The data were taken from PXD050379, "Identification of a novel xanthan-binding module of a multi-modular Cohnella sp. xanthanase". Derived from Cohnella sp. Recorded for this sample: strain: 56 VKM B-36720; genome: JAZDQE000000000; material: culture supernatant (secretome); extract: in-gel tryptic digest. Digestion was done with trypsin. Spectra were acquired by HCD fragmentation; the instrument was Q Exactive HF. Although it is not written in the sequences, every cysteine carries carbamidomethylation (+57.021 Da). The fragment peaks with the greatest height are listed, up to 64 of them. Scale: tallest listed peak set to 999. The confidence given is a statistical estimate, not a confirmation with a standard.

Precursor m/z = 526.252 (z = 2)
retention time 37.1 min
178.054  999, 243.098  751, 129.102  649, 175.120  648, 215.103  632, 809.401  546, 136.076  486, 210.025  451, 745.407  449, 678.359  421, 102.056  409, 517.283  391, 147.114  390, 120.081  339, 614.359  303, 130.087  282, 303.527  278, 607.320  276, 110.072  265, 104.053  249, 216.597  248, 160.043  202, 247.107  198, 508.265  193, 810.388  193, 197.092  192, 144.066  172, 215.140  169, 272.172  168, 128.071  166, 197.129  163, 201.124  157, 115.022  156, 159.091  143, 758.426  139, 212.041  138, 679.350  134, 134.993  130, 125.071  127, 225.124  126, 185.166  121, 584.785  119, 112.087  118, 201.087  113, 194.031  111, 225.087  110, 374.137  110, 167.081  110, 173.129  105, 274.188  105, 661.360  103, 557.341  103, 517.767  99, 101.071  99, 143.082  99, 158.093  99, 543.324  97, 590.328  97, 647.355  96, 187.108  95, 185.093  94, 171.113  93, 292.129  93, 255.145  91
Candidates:
- [Acetyl]-AEMATM[Oxidation]IAR (70%)
- [Acetyl]-AEMATM[Oxidation]LAR (15%)
- other (15%)
Leucine and isoleucine cannot be told apart here.
Precursor neutral mass: 1050.489 Da
Assigned peaks (first sequence):
| m/z | ion |
|---|---|
| 243.098 | b2 |
| 175.120 | y1 |
| 215.103 | a2 |
| 809.401 | y7 |
| 745.407 | y7-CH4SO |
| 678.359 | y6 |
| 102.056 | imm(E) |
| 614.359 | y6-CH4SO |
| 607.320 | y5 |
| 104.053 | imm(M) |
| 112.087 | imm(R-NH3) |
| 225.087 | b2-H2O |
| 374.137 | b3 |
| 158.093 | y1-NH3 |
| 543.324 | y5-CH4SO |